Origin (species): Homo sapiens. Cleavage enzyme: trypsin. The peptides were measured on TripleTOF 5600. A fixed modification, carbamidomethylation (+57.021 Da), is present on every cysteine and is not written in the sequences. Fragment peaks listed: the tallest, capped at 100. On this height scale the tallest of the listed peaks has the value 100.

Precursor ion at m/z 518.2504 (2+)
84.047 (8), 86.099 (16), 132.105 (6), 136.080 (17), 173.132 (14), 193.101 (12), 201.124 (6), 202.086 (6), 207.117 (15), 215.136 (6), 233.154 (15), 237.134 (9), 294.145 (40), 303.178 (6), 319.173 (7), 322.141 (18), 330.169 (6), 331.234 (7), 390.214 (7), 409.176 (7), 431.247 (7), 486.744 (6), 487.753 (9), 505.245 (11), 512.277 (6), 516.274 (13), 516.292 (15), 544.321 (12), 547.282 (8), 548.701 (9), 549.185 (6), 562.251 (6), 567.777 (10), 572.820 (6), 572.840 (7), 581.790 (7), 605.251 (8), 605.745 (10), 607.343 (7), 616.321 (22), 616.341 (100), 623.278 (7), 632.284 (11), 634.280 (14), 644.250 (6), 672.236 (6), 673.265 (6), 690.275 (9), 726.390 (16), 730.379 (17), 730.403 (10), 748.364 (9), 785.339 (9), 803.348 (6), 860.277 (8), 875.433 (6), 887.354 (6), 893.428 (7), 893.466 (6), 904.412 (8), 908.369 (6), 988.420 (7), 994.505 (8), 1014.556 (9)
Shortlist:
1) NSSNTADITI [90%]
Monoisotopic mass: 1034.4880 Da
Precursor mass error: -1.7 ppm
Backbone bonds with an ion: 4 of 9
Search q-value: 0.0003
Species: Homo sapiens
Observed mass: 1034.486 Da
Annotated peaks: 86.099 L/I immonium | 132.105 y1 | 202.086 b2 | 215.136 y2-H2O | 233.154 y2 | 690.275 b7 | 730.379 y7-NH3 | 785.339 b8-H2O | 803.348 b8 | 904.412 b9